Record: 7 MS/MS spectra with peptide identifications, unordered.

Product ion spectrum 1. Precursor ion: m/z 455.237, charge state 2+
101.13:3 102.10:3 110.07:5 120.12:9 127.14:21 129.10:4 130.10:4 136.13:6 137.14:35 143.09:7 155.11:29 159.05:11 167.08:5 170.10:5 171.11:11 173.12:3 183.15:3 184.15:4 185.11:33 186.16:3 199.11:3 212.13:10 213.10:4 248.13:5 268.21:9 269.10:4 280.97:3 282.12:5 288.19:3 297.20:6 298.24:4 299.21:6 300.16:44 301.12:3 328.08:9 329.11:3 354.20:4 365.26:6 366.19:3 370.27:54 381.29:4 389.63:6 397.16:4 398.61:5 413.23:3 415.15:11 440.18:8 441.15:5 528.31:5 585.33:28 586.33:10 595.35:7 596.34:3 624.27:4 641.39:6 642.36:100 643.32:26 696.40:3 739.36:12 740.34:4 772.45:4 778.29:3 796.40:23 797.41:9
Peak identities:
m/z 185.11: y1
m/z 300.16: y2
m/z 415.15: y3
m/z 528.31: y4
m/z 585.33: y5
m/z 642.36: y6
m/z 739.36: y7
m/z 370.27: y7++
m/z 796.40: y8
m/z 171.11: b2
m/z 268.21: b3
m/z 167.08: y1-H2O
m/z 282.12: y2-H2O
m/z 397.16: y3-H2O
m/z 624.27: y6-H2O
m/z 778.29: y8-H2O
m/z 143.09: a2
m/z 297.20: a4
m/z 354.20: a5
m/z 586.33: y5 iso1
m/z 643.32: y6 iso1
m/z 740.34: y7 iso1
m/z 797.41: y8 iso1
Matches: {"LGPGGLDDR(+10.01)": "99%"}
Calculated mass: 908.4591 Da | Cleavages seen: 8 of 8

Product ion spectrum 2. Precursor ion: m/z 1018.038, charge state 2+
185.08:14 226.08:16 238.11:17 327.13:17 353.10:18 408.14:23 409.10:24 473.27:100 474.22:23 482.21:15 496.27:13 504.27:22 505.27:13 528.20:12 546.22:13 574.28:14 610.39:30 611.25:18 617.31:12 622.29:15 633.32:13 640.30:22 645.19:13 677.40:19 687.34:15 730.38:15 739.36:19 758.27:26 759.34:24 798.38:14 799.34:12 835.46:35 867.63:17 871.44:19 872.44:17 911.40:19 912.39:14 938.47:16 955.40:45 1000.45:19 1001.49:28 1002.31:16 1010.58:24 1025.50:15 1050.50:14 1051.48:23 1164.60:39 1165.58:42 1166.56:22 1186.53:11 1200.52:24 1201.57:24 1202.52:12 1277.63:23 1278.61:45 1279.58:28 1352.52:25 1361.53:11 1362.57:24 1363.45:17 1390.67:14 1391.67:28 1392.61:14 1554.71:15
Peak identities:
m/z 504.27: y4
m/z 633.32: y5
m/z 835.46: y7
m/z 1050.50: y9
m/z 1164.60: y10
m/z 1277.63: y11
m/z 1390.67: y12
m/z 238.11: b2
m/z 353.10: b3
m/z 482.21: b4
m/z 645.19: b5
m/z 758.27: b6
m/z 871.44: b7
m/z 1200.52: b10
m/z 473.27: y8-H2O++
m/z 617.31: a5
m/z 730.38: a6
Matches: {"TK(+8.01)DEYLINSQTTEHIVK(+8.01)": "99%"}
Calculated mass: 2034.0604 Da | Cleavages seen: 10 of 16

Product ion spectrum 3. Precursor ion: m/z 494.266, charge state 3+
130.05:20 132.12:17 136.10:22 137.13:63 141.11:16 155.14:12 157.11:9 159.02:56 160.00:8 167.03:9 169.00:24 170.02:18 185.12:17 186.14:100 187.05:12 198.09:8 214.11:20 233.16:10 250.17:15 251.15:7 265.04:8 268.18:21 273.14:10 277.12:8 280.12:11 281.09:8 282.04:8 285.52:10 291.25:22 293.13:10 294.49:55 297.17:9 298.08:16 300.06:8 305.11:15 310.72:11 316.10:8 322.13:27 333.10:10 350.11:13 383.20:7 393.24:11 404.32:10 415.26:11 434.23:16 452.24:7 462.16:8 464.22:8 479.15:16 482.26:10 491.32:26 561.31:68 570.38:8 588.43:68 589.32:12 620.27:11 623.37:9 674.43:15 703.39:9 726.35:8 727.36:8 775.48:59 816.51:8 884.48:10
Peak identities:
m/z 155.14: y1
m/z 291.25: y2
m/z 404.32: y3
m/z 491.32: y4
m/z 588.43: y5
m/z 294.49: y5++
m/z 703.39: y6
m/z 816.51: y7
m/z 350.11: b2
m/z 479.15: b3
m/z 137.13: y1-H2O
m/z 322.13: a2
m/z 273.14: y2-H2O or y7+++
m/z 136.10: immonium Y
m/z 159.02: immonium W
m/z 589.32: y5 iso1
Matches: {"WYEWLDPSIK(+8.01)K(+8.01)": "99%"}
Calculated mass: 1479.7733 Da | Cleavages seen: 9 of 10

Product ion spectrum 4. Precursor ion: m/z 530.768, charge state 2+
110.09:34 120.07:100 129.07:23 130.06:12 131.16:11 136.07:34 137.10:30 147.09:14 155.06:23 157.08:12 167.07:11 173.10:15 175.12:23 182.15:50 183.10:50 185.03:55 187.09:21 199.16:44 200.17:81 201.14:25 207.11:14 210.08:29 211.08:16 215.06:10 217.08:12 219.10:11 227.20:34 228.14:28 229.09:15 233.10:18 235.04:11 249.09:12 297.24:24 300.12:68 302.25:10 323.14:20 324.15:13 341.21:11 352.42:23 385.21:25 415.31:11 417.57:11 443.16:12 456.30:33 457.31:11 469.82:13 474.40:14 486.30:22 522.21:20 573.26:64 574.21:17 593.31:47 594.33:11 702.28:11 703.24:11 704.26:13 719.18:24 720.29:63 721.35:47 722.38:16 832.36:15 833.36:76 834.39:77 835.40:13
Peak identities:
m/z 185.03: y1
m/z 300.12: y2
m/z 486.30: y4
m/z 573.26: y5
m/z 720.29: y6
m/z 833.36: y7
m/z 228.14: b2
m/z 341.21: b3
m/z 167.07: y1-H2O
m/z 702.28: y6-H2O
m/z 703.24: y6-NH3
m/z 210.08: b2-H2O
m/z 323.14: b3-H2O
m/z 200.17: a2
m/z 120.07: immonium F
m/z 574.21: y5 iso1
Matches: {"QVLFSADDR(+10.01)": "99%"}
Calculated mass: 1059.5224 Da | Cleavages seen: 6 of 8

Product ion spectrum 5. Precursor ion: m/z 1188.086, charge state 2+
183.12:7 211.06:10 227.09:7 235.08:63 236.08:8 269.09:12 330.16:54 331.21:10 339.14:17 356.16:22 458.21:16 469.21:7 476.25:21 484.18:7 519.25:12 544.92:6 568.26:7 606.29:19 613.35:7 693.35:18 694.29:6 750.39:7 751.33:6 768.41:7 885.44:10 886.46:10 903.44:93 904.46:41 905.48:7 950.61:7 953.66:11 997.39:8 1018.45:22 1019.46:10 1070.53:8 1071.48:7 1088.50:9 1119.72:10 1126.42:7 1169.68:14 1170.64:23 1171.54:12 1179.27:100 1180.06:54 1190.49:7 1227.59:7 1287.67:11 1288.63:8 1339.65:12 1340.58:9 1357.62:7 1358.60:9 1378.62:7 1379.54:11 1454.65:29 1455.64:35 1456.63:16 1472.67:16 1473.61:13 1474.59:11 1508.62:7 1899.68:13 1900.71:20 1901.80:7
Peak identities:
m/z 269.09: y2
m/z 356.16: y3
m/z 519.25: y4
m/z 606.29: y5
m/z 693.35: y6
m/z 903.44: y8
m/z 1018.45: y9
m/z 1287.67: y12
m/z 1899.68: y17
m/z 950.61: y17++
m/z 1119.72: y20++
m/z 235.08: b2
m/z 476.25: b4
m/z 1088.50: b9
m/z 1357.62: b12
m/z 1472.67: b13
m/z 339.14: y3-NH3
m/z 886.46: y8-NH3
m/z 330.16: b3-H2O
m/z 458.21: b4-H2O
m/z 1070.53: b9-H2O
m/z 1169.68: b10-H2O
m/z 1227.59: b11-NH3
m/z 1339.65: b12-H2O
m/z 1454.65: b13-H2O
m/z 1455.64: b13-NH3
m/z 885.44: y8-H2O or b16++
m/z 1170.64: y11-H2O or b10-NH3
m/z 1179.27: p-H2O++
m/z 694.29: y6 iso1
m/z 904.46: y8 iso1
m/z 1019.46: y9 iso1
m/z 1288.63: y12 iso1
m/z 1456.63: b13-NH3 iso1
m/z 1473.61: b13 iso1
Matches: {"HPLQPEEQEVGIDPLSSYSNK(+8.01)": "99%"}
Calculated mass: 2374.1532 Da | Cleavages seen: 11 of 20

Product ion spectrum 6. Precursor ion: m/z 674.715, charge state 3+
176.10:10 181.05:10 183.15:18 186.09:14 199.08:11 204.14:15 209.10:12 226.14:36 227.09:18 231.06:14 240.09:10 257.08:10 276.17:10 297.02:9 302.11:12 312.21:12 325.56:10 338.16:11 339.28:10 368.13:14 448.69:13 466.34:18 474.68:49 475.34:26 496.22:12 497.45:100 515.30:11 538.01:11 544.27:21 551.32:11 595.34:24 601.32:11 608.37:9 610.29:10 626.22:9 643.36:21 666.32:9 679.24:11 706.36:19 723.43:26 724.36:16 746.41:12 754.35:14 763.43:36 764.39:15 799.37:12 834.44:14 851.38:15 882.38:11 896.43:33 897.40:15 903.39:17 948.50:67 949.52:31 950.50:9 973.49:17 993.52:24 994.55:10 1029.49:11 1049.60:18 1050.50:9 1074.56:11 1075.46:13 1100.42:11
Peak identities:
m/z 226.14: y2
m/z 339.28: y3
m/z 595.34: y6
m/z 723.43: y7
m/z 851.38: y8
m/z 948.50: y9
m/z 474.68: y9++
m/z 1049.60: y10
m/z 666.32: y13++
m/z 763.43: b7
m/z 973.49: b9
m/z 1074.56: b10
m/z 538.01: b10++
m/z 209.10: y2-NH3
m/z 706.36: y7-NH3
m/z 834.44: y8-NH3
m/z 746.41: b7-NH3
m/z 724.36: y7 iso1
m/z 764.39: b7 iso1
m/z 949.52: y9 iso1
m/z 1050.50: y10 iso1
Matches: {"LK(+8.01)EQGQAPITPQQGQALAK(+8.01)": "99%"}
Calculated mass: 2021.1240 Da | Cleavages seen: 9 of 18

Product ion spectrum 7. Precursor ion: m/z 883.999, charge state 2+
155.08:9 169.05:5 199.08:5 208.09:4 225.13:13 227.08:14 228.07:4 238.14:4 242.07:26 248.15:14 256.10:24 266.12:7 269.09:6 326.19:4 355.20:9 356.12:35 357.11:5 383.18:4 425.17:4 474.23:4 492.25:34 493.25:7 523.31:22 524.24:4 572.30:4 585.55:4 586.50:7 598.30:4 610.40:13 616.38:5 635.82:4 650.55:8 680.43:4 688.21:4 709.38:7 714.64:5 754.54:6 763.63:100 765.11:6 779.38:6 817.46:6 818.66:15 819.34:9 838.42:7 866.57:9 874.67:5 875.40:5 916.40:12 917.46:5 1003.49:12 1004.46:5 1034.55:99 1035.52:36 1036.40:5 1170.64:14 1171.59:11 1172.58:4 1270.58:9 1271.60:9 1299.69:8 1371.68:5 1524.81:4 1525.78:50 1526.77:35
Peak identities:
m/z 155.08: y1
m/z 256.10: y2
m/z 355.20: y3
m/z 523.31: y5
m/z 610.40: y6
m/z 709.38: y7
m/z 838.42: y8
m/z 1034.55: y10
m/z 1170.64: y11
m/z 1299.69: y12
m/z 650.55: y12++
m/z 1525.78: y14
m/z 763.63: y14++
m/z 242.07: b2
m/z 238.14: y2-H2O
m/z 818.66: y15-H2O++
m/z 225.13: b2-NH3
m/z 524.24: y5 iso1
m/z 1035.52: y10 iso1
m/z 1171.59: y11 iso1
m/z 1526.77: y14 iso1
Matches: {"IQPEEK(+8.01)PVEVSPAVTK(+8.01)": "99%"}
Calculated mass: 1765.9797 Da | Cleavages seen: 11 of 15

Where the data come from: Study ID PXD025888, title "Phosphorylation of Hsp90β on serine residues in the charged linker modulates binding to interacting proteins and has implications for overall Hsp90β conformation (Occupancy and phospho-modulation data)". Species: Homo sapiens. Run on Orbitrap Fusion. Fragment tolerance: 0.5 m/z.